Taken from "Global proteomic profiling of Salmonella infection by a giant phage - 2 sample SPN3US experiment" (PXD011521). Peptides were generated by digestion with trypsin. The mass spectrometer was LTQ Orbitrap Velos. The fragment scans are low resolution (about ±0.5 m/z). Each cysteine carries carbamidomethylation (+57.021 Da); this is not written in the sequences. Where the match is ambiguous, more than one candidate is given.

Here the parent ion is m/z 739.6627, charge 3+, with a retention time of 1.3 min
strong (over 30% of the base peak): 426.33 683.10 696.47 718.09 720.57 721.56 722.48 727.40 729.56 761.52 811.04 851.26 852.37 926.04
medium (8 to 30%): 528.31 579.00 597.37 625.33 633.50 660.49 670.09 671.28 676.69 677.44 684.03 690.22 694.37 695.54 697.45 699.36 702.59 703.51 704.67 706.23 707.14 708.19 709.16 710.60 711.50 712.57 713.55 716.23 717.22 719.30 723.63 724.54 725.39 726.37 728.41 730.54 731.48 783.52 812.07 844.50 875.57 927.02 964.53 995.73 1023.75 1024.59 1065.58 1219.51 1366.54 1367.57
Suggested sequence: GLPVTEVSDYTGFPEM[Oxidation]MDGR, 55%; alternatively GLPVTEVSDYTGFPEMM[Oxidation]DGR, 45%
Neutral mass: 2215.966 Da
Fragment assignments for the first candidate: 625.33 y5 | 851.26 y7 | 426.33 y7^2+ | 528.31 y9^2+ | 579.00 y10^2+ | 660.49 y11^2+ | 718.09 y12^2+ | 761.52 y13^2+ | 811.04 y14^2+ | 875.57 y15^2+ | 926.04 y16^2+ | 1023.75 y18^2+ | 597.37 b6 | 696.47 b7 | 783.52 b8 | 1219.51 b12 | 1366.54 b13 | 697.45 b7 M+1 | 852.37 y7 M+1 | 1367.57 b13 M+1